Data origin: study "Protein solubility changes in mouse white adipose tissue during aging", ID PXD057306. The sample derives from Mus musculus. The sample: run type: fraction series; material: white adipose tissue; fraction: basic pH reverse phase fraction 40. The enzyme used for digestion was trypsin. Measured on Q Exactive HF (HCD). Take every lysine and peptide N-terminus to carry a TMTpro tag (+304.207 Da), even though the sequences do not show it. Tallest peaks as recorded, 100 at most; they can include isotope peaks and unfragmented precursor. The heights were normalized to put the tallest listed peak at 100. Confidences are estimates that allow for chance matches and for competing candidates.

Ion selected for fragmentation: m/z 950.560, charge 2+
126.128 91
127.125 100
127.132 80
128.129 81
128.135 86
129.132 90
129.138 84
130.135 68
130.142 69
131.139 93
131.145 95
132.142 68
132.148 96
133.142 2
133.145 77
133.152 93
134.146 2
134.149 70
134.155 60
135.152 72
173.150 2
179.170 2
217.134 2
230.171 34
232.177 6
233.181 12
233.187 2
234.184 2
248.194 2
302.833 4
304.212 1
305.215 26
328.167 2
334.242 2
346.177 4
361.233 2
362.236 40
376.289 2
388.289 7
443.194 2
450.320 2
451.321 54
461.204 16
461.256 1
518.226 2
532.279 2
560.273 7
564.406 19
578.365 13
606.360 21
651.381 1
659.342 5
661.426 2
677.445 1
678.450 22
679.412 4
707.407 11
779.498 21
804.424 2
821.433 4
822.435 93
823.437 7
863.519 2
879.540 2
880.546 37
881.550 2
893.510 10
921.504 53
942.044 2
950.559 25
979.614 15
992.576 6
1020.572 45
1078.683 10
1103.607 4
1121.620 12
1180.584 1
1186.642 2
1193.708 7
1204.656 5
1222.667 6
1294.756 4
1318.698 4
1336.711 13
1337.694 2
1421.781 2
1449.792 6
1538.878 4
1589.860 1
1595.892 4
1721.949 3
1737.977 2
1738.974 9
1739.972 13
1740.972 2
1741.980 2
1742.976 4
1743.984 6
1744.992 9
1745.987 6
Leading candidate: GPFTDVVTTNLK, 0.99
Modified residues: only the fixed ones
Intensity explained: 93%
Bond coverage: 10 of 11
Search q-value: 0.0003
Observed mass: 1899.105 Da
Assignments: 126.128 is reporter | 127.125 is reporter | 127.132 is reporter | 128.129 is reporter | 128.135 is reporter | 129.132 is reporter | 129.138 is reporter | 130.135 is reporter | 130.142 is reporter | 131.139 is reporter | 131.145 is reporter | 132.142 is reporter | 132.148 is reporter | 133.142 is reporter | 133.145 is reporter | 133.152 is reporter | 134.146 is reporter | 134.149 is reporter | 134.155 is reporter | 135.152 is reporter | 305.215 is whole tag | 328.167 is int. PFT-H2O | 334.242 is a1 | 346.177 is int. PFT | 362.236 is b1 | 451.321 is y1 | 461.204 is int. PFTD | 560.273 is int. PFTDV | 564.406 is y2 | 578.365 is a3 | 606.360 is b3 | 659.342 is int. PFTDVV | 661.426 is y3-NH3 | 678.450 is y3 | 679.412 is a4 | 707.407 is b4 | 779.498 is y4 | 804.424 is b5-H2O | 822.435 is b5 | 823.437 is b5 iso1 | 863.519 is y5-NH3 | 880.546 is y5 | 881.550 is y5 iso1 | 893.510 is a6 | 921.504 is b6 | 950.559 is parent(2+) | 979.614 is y6 | 992.576 is a7 | 1020.572 is b7 | 1078.683 is y7 | 1103.607 is b8-H2O | 1121.620 is b8 | 1193.708 is y8 | 1204.656 is b9-H2O | 1222.667 is b9 | 1294.756 is y9 | 1318.698 is b10-H2O | 1336.711 is b10 | 1449.792 is b11 | 1538.878 is y11